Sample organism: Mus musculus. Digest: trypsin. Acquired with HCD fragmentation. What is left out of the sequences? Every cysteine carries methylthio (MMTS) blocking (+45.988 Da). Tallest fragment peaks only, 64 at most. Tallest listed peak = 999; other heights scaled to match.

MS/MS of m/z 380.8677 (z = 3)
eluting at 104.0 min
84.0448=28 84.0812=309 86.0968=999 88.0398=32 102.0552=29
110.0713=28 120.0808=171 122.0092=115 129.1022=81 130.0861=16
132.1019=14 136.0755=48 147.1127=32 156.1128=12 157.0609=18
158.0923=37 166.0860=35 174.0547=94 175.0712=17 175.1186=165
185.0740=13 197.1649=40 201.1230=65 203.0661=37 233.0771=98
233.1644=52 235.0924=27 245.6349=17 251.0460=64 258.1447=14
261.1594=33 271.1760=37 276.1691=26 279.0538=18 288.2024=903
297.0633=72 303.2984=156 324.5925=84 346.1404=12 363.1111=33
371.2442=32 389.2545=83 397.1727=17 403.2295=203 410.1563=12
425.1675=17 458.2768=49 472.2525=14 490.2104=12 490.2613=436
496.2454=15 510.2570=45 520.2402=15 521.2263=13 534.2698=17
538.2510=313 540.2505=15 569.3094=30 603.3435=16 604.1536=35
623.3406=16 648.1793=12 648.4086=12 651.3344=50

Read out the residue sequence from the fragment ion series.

At charge 3+, a precursor m/z of 380.8677 gives a neutral mass of 1139.581 Da.

Starting from water plus a proton (19.018), the y series reads from the C-terminus:
y1 175.1186: +156.1008 = R
y2 288.2024: +113.0838 = L/I
y3 403.2295: +115.0271 = D
y4 490.2613: +87.0318 = S
y5 603.3435: +113.0822 = L/I
Last y ion to whole peptide (MH+): 537.25 = a gap that this step does not resolve

b series read N-terminus first; origin at a proton (1.007):
b2 276.1691: +275.1618 = a gap that may be F + K (this step gives no order)
b3 389.2545: +113.0854 = L/I
b4 538.2510: +148.9965 = C(+45.99)
b5 651.3344: +113.0834 = L/I

Putting the steps together: (275.1618 Da)LCLSDLR. This is not a full sequence. Leu and Ile weigh the same, so both are written L.

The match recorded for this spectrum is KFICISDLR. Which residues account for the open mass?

275.1618 Da is KF, whose residues add up to 275.163.
Calculated mass 1139.583 Da; observed 1139.581 Da.

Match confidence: near certain
Annotation:
| m/z | ion |
|---|---|
| 84.08 | imm(K-NH3) |
| 86.10 | imm(L/I) |
| 88.04 | imm(D) |
| 120.08 | imm(F) |
| 158.09 | y1-NH3+ |
| 175.07 | int. SD-CO |
| 175.12 | y1+ |
| 201.12 | int. IS |
| 203.07 | int. SD |
| 233.16 | int. FI-CO |
| 245.63 | y4++ |
| 261.16 | int. FI |
| 271.18 | y2-NH3+ |
| 276.17 | b2+ |
| 288.20 | y2+ |
| 371.24 | b3-H2O+ |
| 389.25 | b3+ |
| 403.23 | y3+ |
| 410.16 | int. FIC |
| 472.25 | y4-H2O+ |
| 490.26 | y4+ |
| 510.26 | a4+ |
| 520.24 | b4-H2O+ |
| 521.23 | b4-NH3+ |
| 538.25 | b4+ |
| 603.34 | y5+ |
| 623.34 | a5+ |
| 651.33 | b5+ |